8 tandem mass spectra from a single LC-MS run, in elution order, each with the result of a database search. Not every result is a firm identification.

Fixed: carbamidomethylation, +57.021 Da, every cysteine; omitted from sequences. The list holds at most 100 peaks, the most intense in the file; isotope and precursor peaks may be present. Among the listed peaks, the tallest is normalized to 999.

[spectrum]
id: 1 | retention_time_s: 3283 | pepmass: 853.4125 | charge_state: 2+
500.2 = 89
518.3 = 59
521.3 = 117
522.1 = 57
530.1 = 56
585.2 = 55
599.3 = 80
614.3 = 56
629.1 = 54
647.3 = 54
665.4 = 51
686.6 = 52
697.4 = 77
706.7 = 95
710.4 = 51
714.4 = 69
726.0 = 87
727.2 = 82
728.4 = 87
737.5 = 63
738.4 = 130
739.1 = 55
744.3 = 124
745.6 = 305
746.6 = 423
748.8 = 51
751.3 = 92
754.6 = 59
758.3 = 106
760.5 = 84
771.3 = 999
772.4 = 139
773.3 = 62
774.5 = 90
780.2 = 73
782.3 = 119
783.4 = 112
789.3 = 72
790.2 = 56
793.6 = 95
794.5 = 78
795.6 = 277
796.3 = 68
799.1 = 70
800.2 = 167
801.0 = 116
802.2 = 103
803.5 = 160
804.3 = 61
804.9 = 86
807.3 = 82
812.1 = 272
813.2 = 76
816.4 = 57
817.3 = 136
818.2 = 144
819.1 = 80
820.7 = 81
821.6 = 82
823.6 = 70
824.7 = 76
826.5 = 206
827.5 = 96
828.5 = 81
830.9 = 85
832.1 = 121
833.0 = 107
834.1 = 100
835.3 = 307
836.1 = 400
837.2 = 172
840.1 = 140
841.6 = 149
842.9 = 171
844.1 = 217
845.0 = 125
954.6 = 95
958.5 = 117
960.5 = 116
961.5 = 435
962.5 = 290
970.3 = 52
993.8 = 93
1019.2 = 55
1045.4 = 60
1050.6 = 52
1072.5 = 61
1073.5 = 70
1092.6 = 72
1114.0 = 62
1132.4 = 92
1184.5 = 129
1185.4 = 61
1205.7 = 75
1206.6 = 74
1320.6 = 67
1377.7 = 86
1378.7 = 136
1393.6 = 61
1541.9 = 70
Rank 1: DVLGDDEPITESSISK picked at isotope +1 (99%)
Intensity explained: 22% | Bonds covered: 8 of 15 | Measured neutral mass: 1704.810 Da (M+1 peak)
Fragment matches: 500.2 is b5, 521.3 is y5, 744.3 is b7, 745.6 is y14^2, 751.3 is y7, 795.6 is y15^2, 844.1 is parent-H2O^2, 954.6 is b9, 961.5 is y9, 962.5 is y9+i, 1072.5 is y10-H2O, 1073.5 is y10-NH3, 1184.5 is b11, 1185.4 is b11+i, 1205.7 is y11, 1320.6 is y12, 1377.7 is y13

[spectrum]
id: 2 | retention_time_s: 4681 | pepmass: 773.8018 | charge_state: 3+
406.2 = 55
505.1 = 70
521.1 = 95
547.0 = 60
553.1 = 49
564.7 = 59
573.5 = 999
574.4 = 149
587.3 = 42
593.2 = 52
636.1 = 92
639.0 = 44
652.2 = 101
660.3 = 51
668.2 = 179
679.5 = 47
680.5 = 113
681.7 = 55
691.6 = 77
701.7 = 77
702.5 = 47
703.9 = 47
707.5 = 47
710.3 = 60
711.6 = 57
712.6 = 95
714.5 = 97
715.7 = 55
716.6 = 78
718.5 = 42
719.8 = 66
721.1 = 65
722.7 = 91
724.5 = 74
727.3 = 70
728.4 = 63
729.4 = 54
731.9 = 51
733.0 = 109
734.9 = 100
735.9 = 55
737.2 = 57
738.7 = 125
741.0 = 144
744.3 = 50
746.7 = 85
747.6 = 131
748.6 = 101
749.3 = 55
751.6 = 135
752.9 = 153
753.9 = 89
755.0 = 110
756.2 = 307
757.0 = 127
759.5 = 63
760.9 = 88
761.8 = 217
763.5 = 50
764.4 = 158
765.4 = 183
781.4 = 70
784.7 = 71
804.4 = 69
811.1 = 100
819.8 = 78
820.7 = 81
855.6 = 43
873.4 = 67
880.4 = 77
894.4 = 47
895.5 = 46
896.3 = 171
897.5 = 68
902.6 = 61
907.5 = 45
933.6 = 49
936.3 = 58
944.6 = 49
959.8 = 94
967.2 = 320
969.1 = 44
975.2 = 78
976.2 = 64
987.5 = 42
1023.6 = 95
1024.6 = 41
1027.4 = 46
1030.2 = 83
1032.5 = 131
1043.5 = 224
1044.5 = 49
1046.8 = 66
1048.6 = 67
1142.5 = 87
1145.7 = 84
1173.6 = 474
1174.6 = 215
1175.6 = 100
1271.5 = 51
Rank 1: KPPIEILPPGMPPLSAPPIIIK picked at isotope +1 (99%)
Intensity explained: 27% | Bonds covered: 8 of 21 | Measured neutral mass: 2318.384 Da (M+1 peak)
Fragment matches: 573.5 is y11^2, 636.1 is b12^2, 639.0 is y12^2, 680.5 is y6, 741.0 is b14^2, 751.6 is y7, 764.4 is y15^2, 811.1 is b16-H2O^2, 1030.2 is b20^2, 1048.6 is y10, 1145.7 is y11, 1173.6 is b11, 1174.6 is b11+i

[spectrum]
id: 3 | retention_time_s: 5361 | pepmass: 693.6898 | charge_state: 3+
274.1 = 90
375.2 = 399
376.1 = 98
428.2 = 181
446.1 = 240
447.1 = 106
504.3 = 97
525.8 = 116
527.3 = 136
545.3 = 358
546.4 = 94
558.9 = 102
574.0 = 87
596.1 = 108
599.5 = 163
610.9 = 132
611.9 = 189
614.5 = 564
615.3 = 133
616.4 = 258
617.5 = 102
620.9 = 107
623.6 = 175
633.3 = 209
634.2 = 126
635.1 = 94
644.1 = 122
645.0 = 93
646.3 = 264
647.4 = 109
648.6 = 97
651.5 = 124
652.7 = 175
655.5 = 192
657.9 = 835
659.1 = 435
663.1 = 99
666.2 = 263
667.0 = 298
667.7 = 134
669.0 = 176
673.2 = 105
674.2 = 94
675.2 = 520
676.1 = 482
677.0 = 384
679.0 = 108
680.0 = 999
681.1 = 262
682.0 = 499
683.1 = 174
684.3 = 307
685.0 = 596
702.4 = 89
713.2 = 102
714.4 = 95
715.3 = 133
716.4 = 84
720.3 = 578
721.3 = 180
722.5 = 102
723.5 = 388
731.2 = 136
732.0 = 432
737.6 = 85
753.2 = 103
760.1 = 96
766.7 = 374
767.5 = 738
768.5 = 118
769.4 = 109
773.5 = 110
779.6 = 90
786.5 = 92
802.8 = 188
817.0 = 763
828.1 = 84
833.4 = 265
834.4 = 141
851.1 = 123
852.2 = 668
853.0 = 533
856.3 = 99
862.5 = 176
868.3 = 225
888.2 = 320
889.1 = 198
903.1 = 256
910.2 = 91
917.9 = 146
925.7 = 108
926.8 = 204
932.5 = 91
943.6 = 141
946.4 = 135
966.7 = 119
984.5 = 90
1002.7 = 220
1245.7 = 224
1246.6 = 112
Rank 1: LLEDAFDQLSLLSEEDLK picked at isotope +1 (90%)
Intensity explained: 25% | Bonds covered: 9 of 17 | Measured neutral mass: 2078.048 Da (M+1 peak)
Fragment matches: 375.2 is y3, 376.1 is y3+i, 504.3 is y4, 574.0 is y10^2, 614.5 is b11-H2O^2, 623.6 is b11^2, 633.3 is y5, 680.0 is b12^2, 720.3 is y6, 721.3 is y6+i, 723.5 is b13^2, 833.4 is y7, 834.4 is y7+i, 852.2 is b15^2, 910.2 is b16^2, 932.5 is b8, 946.4 is y8, 966.7 is b17^2, 1245.7 is b11, 1246.6 is b11+i

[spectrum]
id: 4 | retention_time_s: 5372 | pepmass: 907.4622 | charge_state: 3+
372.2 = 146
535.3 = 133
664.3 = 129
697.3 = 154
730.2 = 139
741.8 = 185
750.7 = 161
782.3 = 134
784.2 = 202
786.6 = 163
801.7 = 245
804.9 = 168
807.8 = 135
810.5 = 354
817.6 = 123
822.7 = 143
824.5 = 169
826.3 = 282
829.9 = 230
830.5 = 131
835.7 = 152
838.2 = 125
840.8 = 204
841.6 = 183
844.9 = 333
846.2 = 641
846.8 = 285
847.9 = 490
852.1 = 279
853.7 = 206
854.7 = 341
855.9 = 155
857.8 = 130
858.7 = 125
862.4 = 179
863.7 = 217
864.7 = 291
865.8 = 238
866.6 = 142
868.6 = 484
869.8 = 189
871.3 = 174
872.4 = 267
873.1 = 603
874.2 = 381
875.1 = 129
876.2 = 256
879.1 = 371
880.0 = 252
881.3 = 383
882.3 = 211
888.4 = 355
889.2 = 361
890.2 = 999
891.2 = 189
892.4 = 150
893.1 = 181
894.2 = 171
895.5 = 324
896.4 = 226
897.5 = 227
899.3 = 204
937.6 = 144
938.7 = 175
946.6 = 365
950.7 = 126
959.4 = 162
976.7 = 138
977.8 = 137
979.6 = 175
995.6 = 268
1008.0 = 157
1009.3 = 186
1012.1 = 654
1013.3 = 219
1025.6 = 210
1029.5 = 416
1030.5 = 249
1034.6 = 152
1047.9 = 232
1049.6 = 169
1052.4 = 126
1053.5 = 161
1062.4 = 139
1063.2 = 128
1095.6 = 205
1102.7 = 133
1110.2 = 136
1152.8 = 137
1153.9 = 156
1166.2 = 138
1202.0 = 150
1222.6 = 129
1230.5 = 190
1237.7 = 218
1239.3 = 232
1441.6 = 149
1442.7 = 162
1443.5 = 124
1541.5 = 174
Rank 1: TASQSAANANLPGPGSSLATLITMFGNK picked at isotope +1 (65%)
Measured neutral mass: 2719.365 Da (M+1 peak)
Fragment matches: 697.3 is y6, 810.5 is y7, 846.2 is y17^2, 890.2 is b20-H2O^2, 899.3 is b10-NH3 or b20^2, 946.6 is b21-H2O^2, 1012.1 is b22^2, 1029.5 is b11, 1030.5 is b11+i, 1052.4 is y21^2, 1095.6 is y10, 1230.5 is y25^2 or b26^2

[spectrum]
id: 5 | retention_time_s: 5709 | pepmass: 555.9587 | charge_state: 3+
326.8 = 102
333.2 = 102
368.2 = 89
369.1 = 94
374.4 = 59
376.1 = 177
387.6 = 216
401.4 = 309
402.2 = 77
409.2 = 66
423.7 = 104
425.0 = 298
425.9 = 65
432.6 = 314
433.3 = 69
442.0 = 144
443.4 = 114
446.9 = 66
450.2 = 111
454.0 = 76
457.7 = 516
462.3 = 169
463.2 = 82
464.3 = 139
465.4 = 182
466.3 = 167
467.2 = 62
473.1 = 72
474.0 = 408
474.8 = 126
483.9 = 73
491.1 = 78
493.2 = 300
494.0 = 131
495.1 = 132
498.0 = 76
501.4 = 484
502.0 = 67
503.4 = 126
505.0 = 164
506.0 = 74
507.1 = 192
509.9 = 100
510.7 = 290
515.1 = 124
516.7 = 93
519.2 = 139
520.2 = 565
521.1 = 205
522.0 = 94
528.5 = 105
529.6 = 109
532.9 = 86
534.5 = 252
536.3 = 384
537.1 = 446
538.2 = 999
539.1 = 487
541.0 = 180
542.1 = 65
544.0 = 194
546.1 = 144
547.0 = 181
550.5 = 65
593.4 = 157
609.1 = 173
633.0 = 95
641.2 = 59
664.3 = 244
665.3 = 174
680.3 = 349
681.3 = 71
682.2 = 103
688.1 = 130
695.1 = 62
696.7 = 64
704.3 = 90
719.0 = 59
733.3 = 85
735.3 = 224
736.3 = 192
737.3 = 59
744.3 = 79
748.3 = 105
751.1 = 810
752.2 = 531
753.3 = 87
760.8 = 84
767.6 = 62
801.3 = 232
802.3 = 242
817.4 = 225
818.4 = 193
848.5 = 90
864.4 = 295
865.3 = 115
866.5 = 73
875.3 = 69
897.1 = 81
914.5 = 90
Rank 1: ISLMNEILAAM[+15.9949]DTVK picked at isotope +1 (65%); else ISLM[+15.9949]NEILAAMDTVK picked at isotope +1 (5%)
Measured neutral mass: 1664.854 Da (M+1 peak)
Fragment matches, taking the likeliest candidate: 376.1 is y7^2, 401.4 is b7^2, 432.6 is y8^2, 457.7 is b8^2, 462.3 is y4, 493.2 is b9^2, 609.1 is y5, 680.3 is y6, 681.3 is y6+i, 751.1 is y7 or b14-H2O^2, 801.3 is b7, 864.4 is y8, 865.3 is y8+i, 914.5 is b8

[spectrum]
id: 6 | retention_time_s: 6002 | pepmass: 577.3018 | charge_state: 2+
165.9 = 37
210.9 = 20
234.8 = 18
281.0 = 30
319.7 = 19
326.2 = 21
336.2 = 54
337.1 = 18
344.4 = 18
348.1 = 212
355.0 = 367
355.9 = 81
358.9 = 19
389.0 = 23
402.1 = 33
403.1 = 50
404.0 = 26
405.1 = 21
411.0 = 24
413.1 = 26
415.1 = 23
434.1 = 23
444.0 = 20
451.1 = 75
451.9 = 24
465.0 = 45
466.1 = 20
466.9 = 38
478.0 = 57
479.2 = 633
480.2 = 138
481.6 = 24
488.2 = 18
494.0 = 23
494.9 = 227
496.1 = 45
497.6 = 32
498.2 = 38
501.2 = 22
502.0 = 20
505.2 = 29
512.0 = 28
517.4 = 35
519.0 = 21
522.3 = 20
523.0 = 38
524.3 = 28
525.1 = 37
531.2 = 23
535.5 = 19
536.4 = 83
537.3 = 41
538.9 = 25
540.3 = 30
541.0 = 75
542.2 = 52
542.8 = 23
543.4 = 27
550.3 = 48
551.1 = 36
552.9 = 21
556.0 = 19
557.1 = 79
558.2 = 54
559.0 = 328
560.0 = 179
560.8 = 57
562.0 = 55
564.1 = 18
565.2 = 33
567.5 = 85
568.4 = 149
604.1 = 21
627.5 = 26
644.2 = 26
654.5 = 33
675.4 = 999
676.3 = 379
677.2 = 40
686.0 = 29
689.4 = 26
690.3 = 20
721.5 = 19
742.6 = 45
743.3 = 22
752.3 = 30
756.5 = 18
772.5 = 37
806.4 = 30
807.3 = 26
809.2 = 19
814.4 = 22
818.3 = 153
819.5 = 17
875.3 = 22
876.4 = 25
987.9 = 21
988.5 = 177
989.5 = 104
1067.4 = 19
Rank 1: SFLMPIEGIF (99%)
Intensity explained: 45% | Bonds covered: 6 of 9 | Measured neutral mass: 1152.589 Da
Fragment matches: 336.2 is y3, 348.1 is b3, 479.2 is b4, 480.2 is b4+i, 568.4 is parent-H2O^2, 675.4 is y6, 676.3 is y6+i, 689.4 is b6, 806.4 is y7, 818.3 is b7, 819.5 is b7+i, 875.3 is b8, 988.5 is b9, 989.5 is b9+i

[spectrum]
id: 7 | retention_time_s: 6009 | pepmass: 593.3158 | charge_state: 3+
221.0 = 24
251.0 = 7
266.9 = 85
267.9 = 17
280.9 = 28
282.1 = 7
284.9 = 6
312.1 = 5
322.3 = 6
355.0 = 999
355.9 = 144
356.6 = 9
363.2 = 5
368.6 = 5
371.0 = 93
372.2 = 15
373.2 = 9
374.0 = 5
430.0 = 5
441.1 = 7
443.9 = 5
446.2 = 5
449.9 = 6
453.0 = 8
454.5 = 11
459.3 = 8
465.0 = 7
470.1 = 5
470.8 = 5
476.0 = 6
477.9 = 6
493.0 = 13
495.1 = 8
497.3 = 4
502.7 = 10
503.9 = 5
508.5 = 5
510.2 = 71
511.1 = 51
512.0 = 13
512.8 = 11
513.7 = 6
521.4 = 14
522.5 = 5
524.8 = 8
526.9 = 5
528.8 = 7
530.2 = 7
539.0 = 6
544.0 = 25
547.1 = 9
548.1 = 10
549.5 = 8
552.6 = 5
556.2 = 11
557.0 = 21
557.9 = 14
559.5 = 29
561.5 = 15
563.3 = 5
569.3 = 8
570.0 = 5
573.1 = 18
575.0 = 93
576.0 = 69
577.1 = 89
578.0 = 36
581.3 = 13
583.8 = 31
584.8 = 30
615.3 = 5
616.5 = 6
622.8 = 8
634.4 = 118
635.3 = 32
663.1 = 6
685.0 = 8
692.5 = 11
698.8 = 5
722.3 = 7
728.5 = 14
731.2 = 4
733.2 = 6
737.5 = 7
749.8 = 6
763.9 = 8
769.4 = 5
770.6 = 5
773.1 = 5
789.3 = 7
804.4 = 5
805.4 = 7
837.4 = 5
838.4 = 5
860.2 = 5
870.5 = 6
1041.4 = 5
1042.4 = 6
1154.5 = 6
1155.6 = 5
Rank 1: IDQAQELVSGLLGMFR picked at isotope +1 (60%)
Measured neutral mass: 1776.926 Da (M+1 peak)
Fragment matches: 510.2 is y4, 634.4 is b12^2

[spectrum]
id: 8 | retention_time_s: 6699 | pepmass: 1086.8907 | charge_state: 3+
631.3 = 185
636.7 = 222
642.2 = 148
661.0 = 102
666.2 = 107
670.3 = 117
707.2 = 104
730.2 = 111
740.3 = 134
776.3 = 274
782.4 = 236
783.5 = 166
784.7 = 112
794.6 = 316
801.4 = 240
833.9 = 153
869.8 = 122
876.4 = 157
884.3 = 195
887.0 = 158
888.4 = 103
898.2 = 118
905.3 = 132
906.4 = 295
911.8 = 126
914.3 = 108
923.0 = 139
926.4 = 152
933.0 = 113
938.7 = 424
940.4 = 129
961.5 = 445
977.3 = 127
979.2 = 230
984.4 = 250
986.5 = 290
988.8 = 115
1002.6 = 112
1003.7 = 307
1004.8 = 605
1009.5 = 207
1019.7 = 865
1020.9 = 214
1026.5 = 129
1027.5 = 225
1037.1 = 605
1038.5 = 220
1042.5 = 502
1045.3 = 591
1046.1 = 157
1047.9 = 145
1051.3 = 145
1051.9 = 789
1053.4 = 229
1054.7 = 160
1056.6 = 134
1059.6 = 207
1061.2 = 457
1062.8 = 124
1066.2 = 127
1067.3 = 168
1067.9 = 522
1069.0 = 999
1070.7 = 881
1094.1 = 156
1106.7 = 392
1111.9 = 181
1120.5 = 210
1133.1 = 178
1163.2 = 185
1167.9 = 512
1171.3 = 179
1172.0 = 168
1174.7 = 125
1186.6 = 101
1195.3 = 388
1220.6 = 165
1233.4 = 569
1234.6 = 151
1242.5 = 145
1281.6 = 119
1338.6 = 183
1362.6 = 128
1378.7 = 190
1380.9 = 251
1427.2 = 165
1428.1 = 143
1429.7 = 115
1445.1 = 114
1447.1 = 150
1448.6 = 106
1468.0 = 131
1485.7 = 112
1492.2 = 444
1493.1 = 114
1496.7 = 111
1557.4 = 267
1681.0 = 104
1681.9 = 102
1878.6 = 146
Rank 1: LPEVDVESPQWSEALATDAISLIYQNLQK picked at isotope +1 (90%)
Intensity explained: 21% | Bonds covered: 10 of 28 | Measured neutral mass: 3257.650 Da (M+1 peak)
Fragment matches: 782.4 is b7, 906.4 is y7, 1019.7 is y8, 1020.9 is y8+i, 1067.9 is b20-H2O^2, 1106.7 is y9, 1167.9 is b22-H2O^2, 1195.3 is y21^2, 1233.4 is b23^2, 1378.7 is b25^2, 1492.2 is b27^2, 1496.7 is b13, 1681.0 is b15, 1681.9 is b15+i

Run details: Digestion protease: trypsin. The fragments were produced by CID. Expect fragment mass errors of up to 0.5 m/z.